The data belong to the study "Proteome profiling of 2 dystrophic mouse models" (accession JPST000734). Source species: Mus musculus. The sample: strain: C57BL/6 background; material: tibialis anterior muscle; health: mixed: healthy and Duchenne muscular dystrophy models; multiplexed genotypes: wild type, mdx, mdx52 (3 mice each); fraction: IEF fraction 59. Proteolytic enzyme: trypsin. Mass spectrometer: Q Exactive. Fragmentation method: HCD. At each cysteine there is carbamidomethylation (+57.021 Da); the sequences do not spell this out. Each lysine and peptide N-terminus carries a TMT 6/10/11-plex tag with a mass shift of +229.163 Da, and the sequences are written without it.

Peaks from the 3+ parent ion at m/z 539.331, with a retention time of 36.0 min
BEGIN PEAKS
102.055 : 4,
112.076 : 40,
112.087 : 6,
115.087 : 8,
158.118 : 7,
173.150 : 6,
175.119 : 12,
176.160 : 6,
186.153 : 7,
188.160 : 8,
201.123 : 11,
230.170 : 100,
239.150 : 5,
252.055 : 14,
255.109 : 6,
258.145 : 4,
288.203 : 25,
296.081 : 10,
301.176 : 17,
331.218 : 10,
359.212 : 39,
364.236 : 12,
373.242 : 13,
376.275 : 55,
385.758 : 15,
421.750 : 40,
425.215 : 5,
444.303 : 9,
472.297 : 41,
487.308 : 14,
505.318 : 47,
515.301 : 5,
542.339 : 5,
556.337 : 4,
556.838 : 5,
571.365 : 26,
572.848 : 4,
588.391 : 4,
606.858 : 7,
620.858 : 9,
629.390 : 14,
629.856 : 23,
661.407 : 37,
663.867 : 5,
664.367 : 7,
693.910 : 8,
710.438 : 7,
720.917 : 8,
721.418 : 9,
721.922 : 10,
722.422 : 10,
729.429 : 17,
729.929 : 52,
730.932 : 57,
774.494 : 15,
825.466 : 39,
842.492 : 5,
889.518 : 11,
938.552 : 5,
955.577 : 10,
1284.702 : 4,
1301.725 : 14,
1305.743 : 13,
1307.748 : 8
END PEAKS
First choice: ELQELLREK
Confidence in the match: 99%
Modifications: only the fixed ones
Chemical formula: C66[13C]8H128N16[15N]2O21
Matched intensity: 33%
Bond coverage: 4 of 8
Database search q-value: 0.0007
Organism: Mus musculus
Order not shown by the fragments: Q3-R7
Identified fragments:
BEGIN PEAKS
102.055 : 4 = imm(E),
112.076 : 40 = unassigned,
112.087 : 6 = imm(R-NH3),
115.087 : 8 = unassigned,
158.118 : 7 = unassigned,
173.150 : 6 = unassigned,
175.119 : 12 = unassigned,
176.160 : 6 = unassigned,
186.153 : 7 = unassigned,
188.160 : 8 = unassigned,
201.123 : 11 = unassigned,
230.170 : 100 = whole tag,
239.150 : 5 = unassigned,
252.055 : 14 = unassigned,
255.109 : 6 = unassigned,
258.145 : 4 = unassigned,
288.203 : 25 = unassigned,
296.081 : 10 = unassigned,
301.176 : 17 = unassigned,
331.218 : 10 = unassigned,
359.212 : 39 = b1,
364.236 : 12 = unassigned,
373.242 : 13 = unassigned,
376.275 : 55 = y1,
385.758 : 15 = unassigned,
421.750 : 40 = unassigned,
425.215 : 5 = unassigned,
444.303 : 9 = unassigned,
472.297 : 41 = b2,
487.308 : 14 = y2-H2O,
505.318 : 47 = y2,
515.301 : 5 = unassigned,
542.339 : 5 = unassigned,
556.337 : 4 = b7++,
556.838 : 5 = b7++ isotope,
571.365 : 26 = unassigned,
572.848 : 4 = y7++,
588.391 : 4 = unassigned,
606.858 : 7 = unassigned,
620.858 : 9 = b8++,
629.390 : 14 = y8++,
629.856 : 23 = unassigned,
661.407 : 37 = unassigned,
663.867 : 5 = unassigned,
664.367 : 7 = unassigned,
693.910 : 8 = unassigned,
710.438 : 7 = unassigned,
720.917 : 8 = unassigned,
721.418 : 9 = unassigned,
721.922 : 10 = unassigned,
722.422 : 10 = unassigned,
729.429 : 17 = unassigned,
729.929 : 52 = unassigned,
730.932 : 57 = unassigned,
774.494 : 15 = unassigned,
825.466 : 39 = unassigned,
842.492 : 5 = unassigned,
889.518 : 11 = unassigned,
938.552 : 5 = unassigned,
955.577 : 10 = unassigned,
1284.702 : 4 = unassigned,
1301.725 : 14 = unassigned,
1305.743 : 13 = unassigned,
1307.748 : 8 = unassigned
END PEAKS